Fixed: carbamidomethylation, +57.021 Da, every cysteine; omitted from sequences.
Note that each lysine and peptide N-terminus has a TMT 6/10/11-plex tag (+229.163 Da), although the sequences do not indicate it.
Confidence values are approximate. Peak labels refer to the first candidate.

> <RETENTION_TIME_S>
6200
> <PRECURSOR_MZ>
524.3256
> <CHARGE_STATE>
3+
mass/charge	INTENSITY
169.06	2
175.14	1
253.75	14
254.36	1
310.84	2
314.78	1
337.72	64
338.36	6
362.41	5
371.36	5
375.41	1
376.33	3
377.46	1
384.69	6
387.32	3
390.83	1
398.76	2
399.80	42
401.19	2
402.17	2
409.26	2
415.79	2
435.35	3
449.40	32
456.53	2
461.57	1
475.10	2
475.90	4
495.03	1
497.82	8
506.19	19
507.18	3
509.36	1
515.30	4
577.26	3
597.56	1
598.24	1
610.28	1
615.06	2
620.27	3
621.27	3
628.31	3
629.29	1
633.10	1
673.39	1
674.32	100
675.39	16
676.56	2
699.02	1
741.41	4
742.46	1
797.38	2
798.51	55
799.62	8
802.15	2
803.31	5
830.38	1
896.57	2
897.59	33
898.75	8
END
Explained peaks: 253.75 is y4²⁺; 337.72 is y6²⁺; 387.32 is y7²⁺; 399.80 is b6²⁺; 409.26 is y3; 449.40 is b7²⁺; 497.82 is b8²⁺; 506.19 is y4; 507.18 is y4 13C; 577.26 is y5; 615.06 is y12²⁺; 628.31 is b4; 629.29 is b4 13C; 674.32 is y6; 675.39 is y6 13C; 741.41 is b5; 742.46 is b5 13C; 798.51 is b6; 799.62 is b6 13C; 897.59 is b7; 898.75 is b7 13C
First choice: ILATLGVPAPPHR
Chance of being right: 0.99
PTMs: only the fixed ones | Calculated mass: 1569.9558 Da | From protein: Acyl-CoA synthetase (PAPYR_4350, A0ABQ8UNM6) | Residues whose order the peaks leave open: L2-T4, P11-R13

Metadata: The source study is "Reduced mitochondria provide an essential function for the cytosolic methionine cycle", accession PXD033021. Sample: Paratrimastix pyriformis. Sample details: material: cells; tmt channels: differential centrifugation subcellular fractions (LOPIT). Protease for the digest: trypsin. Data were collected with CID fragmentation on Orbitrap Fusion. MS2 resolution: low (0.5 m/z tolerance).